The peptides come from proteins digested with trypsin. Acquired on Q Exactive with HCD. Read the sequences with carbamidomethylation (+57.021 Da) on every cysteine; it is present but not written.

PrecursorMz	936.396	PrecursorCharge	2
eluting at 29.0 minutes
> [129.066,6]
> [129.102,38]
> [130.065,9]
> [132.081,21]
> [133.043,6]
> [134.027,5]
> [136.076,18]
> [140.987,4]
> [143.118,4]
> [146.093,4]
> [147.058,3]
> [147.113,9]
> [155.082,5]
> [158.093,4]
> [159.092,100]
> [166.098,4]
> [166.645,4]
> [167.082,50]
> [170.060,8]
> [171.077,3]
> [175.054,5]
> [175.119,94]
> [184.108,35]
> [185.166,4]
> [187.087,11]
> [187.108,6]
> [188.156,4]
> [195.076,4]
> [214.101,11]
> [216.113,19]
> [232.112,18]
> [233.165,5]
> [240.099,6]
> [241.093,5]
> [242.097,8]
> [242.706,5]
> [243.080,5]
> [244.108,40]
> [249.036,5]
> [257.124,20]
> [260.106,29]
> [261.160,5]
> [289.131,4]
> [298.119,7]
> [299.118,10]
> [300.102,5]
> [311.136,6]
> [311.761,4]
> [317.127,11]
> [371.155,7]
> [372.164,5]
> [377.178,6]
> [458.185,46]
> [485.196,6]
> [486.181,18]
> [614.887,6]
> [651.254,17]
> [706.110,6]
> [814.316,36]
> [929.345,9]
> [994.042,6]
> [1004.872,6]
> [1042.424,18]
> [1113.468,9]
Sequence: QMGWQQALDYCNSDR (near certain)
Modified residues: only the fixed ones; Formula: C77H114N24O27S2; Explained intensity: 57%; Bonds covered: 9 of 14; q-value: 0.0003; Observed mass: 1870.777 Da
Marked peaks:
133.043 C(cam) immonium
136.076 Y immonium
158.093 y1-NH3
159.092 W immonium
175.119 y1
216.113 internal-GW-CO
232.112 a2
242.097 b2-H2O
243.080 b2-NH3
244.108 internal-GW
257.124 internal-QQ
260.106 b2
289.131 a3
299.118 b3-H2O
300.102 b3-NH3
317.127 b3
377.178 y3
485.196 b4-H2O
486.181 b4-NH3
651.254 y5
814.316 y6
929.345 y7
1042.424 y8
1113.468 y9